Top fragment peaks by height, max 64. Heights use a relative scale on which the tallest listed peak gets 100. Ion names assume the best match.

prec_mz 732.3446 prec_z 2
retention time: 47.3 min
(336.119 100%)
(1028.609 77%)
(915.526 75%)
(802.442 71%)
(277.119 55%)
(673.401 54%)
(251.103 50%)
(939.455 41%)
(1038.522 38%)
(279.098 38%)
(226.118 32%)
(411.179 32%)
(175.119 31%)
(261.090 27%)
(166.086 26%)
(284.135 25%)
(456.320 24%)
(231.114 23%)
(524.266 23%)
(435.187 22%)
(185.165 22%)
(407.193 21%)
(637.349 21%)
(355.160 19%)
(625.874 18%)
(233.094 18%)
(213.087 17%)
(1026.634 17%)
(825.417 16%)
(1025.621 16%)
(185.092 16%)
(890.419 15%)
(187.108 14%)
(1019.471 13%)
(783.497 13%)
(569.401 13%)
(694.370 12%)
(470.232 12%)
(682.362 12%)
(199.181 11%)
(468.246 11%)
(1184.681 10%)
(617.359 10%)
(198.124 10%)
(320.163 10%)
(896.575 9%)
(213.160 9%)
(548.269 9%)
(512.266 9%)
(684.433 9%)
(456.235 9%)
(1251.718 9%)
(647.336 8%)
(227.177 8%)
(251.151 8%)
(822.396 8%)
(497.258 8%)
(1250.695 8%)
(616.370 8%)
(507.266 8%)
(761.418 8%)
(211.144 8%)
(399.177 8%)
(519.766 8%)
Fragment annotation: 166.086 -> y1+ +F, 411.179 -> b3+ +LC[+57.0215]H, 524.266 -> b4+ +L, 637.349 -> b5+ +L, 694.370 -> b6+ +G, 825.417 -> b7+ +M, 939.455 -> b8+ +N, 470.232 -> b8++, 1038.522 -> b9+ +V, 519.766 -> b9++, 277.119 -> y2-H2O+
Likeliest peptide: LC[+57.0215]HLLGMNVMEF, 99%
PTMs: carbamidomethylation on C2; Calculated monoisotopic mass: 1462.6771 Da; Precursor mass error: -1.7 ppm; Share of listed intensity explained: 20%; Bond coverage: 8 of 11; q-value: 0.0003; Observed mass: 1462.675 Da; Termini: one end was not made by the enzyme

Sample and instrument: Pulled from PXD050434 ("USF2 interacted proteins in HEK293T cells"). The sample was prepared from Homo sapiens. USF2 was identified as a repressor of lysosomal genes, and this study seeks its co-repressor complex. GFP-tagged USF2 was overexpressed in HEK293T cells and pulled down with GFP-Trap beads, and the co-purified proteins were identified by LC-MS/MS. Sample conditions: strain: HEK293T; material: cells; genotype: overexpression of GFP-USF2; treatment: GFP-Trap pull-down (bait GFP-USF2); extract: GFP-Trap eluate. The sample was digested using trypsin. MS/MS on Orbitrap Exploris 240, fragmentation by HCD.